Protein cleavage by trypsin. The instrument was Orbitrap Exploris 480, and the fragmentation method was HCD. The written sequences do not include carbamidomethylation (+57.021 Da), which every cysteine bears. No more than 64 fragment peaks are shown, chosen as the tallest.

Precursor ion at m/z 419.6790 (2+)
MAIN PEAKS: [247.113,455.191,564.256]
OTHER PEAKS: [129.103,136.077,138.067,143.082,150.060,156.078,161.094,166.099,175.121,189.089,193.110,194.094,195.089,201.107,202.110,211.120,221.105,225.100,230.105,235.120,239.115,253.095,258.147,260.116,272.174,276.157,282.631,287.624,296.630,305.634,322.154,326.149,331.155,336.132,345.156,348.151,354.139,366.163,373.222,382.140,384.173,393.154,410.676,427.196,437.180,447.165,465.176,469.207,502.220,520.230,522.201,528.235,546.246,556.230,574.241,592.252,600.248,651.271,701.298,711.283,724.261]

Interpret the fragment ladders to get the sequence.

The precursor appears at m/z 419.6790 with charge 2+; its neutral mass is 837.343 Da.

Stepping through the y ions from the C-terminus, beginning from water plus a proton (19.018):
y1 150.060: +131.042 = M
y2 247.113: +97.053 = P
y3 384.173: +137.060 = H
y5 600.248: +216.075 = tentatively D + T, or E + S, order unknown
y6 701.298: +101.050 = T
From the last y ion to the whole peptide (MH+): 137.05 = H

From the N-terminus, the b series, with one proton (1.007) as its origin:
b2 239.115: +238.108 = tentatively H + T, order unknown
b4 455.191: +216.076 = tentatively D + T, or E + S, order unknown
b5 592.252: +137.061 = H
Delta (MH+ - H2O - last b): 228.09 = tentatively M + P, or N + N, order unknown

Combined: HT[216.076 Da]HPM. These steps give only the mass of each gap.

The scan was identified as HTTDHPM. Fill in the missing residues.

Gap 216.076 -> TD (216.075)
The whole peptide comes to 837.344 Da, against 837.343 measured.

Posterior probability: 0.95
Fragment ions: 247.113 -> y2; 455.191 -> b4; 564.256 -> a5; 592.252 -> b5; 574.241 -> b5-18; 437.180 -> b4-18; 239.115 -> b2; 427.196 -> a4; 701.298 -> y6; 410.676 -> prec-18^2; 296.630 -> b5^2; 345.156 -> b6^2; 600.248 -> y5; 211.120 -> a2; 384.173 -> y3; 225.100 -> int. DH-28; 150.060 -> y1; 253.095 -> int. DH; 366.163 -> y3-18; 221.105 -> b2-18; 287.624 -> b5-18^2; 322.154 -> b3-18; 235.120 -> int. HP